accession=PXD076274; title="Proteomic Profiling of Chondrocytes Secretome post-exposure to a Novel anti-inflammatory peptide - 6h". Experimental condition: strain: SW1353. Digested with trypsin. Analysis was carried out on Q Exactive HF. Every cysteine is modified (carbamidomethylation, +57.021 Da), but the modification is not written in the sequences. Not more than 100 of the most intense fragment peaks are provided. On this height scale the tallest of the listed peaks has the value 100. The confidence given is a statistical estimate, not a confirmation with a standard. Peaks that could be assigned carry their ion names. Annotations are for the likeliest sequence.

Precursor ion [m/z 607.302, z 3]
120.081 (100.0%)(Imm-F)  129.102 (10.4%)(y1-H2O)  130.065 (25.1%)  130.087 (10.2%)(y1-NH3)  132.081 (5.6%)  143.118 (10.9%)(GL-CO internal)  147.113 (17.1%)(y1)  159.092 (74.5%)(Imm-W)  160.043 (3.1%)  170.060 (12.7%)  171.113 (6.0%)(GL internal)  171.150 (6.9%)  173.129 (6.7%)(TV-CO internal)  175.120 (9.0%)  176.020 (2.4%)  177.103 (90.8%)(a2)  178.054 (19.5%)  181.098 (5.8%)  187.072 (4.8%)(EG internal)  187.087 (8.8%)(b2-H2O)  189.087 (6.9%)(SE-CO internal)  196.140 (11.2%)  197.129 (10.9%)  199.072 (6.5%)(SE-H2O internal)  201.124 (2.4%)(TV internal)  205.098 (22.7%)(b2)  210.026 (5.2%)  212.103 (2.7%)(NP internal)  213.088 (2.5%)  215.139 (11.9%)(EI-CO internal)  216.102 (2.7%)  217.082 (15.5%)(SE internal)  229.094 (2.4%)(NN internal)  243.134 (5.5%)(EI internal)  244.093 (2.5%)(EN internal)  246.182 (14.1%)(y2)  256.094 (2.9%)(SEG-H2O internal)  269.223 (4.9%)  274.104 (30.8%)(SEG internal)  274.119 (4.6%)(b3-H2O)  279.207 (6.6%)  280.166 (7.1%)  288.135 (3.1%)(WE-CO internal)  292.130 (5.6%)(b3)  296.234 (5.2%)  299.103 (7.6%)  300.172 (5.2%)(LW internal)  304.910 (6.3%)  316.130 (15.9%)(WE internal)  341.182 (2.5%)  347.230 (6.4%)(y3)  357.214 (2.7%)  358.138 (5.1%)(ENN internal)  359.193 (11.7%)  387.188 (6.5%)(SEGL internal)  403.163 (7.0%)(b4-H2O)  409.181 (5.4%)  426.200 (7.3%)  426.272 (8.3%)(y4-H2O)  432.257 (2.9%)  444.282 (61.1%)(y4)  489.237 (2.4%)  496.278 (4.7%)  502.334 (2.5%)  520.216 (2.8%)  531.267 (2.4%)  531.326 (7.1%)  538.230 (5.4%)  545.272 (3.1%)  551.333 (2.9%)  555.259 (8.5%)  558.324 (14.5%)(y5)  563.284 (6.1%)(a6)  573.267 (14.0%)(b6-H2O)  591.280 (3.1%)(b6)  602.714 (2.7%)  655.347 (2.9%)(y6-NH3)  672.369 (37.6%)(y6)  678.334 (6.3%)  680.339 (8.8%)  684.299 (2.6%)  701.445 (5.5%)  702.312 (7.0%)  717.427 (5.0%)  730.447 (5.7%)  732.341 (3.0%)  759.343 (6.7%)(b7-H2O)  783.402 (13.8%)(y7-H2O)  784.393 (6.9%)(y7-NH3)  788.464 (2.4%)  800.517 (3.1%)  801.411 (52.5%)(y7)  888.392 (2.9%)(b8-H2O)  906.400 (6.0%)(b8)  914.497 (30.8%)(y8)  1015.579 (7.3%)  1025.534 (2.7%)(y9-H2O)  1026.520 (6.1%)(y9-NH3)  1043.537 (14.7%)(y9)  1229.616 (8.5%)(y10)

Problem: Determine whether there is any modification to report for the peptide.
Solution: No modification to report.

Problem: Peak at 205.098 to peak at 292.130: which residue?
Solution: gap=87.032; residue=serine (S); residue mass=87.032

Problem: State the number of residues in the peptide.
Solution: The peptide has 16 residues.

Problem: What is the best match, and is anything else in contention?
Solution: GFSEGLWEIENNPTVK
Confidence: 0.99

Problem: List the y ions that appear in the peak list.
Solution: y1, y2, y3, y4, y5, y6, y7, y8, y9 and y10.